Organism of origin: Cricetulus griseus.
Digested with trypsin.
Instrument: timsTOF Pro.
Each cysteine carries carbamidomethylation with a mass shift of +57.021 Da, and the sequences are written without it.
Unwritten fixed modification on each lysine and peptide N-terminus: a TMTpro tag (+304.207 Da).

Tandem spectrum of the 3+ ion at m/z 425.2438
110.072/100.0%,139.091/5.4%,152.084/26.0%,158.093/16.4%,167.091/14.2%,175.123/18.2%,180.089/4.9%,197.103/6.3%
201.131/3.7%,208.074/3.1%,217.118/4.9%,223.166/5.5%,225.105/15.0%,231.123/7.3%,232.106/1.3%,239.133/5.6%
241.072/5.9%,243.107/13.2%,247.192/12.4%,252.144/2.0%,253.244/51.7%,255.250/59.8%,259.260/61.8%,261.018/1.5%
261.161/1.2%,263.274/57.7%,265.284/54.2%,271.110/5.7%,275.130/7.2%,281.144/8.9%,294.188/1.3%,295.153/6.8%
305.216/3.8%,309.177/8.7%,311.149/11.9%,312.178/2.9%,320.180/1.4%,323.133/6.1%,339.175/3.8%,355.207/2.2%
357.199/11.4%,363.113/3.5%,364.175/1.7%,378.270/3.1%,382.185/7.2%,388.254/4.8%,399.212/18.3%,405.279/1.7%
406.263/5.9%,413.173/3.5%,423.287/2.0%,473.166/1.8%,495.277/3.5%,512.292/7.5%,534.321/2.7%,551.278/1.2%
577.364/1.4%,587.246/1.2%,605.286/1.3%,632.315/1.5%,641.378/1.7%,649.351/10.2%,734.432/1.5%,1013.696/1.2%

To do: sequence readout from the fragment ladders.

The precursor has m/z 425.2438 and charge 3+, which gives a neutral mass of 1272.710 Da.

The y ions, taken from the C-terminus, build up from water plus a proton (19.018):
y2 312.178: +293.160 = a gap that fits H + R (order open)
y3 399.212: +87.034 = S
y4 512.292: +113.080 = L/I
From: last y ion; to: whole peptide (MH+); difference: 761.42 = unidentified residues

In the b series, reading runs from the N-terminus and begins at a proton (1.007):
b1 406.263: +405.256 = T with the terminal +304.21
b2 534.321: +128.058 = Q
b3 649.351: +115.030 = D

From b 649.351, y 512.292 and the neutral mass: 113.08 = L/I

These singly charged ions give only part of the sequence: TQDLLS{293.160}. L is written for L/I.

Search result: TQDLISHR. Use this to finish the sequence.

293.160 Da is HR, whose residues add up to 293.160.
Total: 1272.711 Da calculated, 1272.710 Da from the precursor.

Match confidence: 99%
Assignments: 110.072 H immonium, 158.093 y1-NH3, 295.153 y2-NH3, 305.216 cleaved tag, 312.178 y2, 378.270 a1, 382.185 y3-NH3, 399.212 y3, 406.263 b1, 512.292 y4, 534.321 b2, 632.315 b3-NH3, 649.351 b3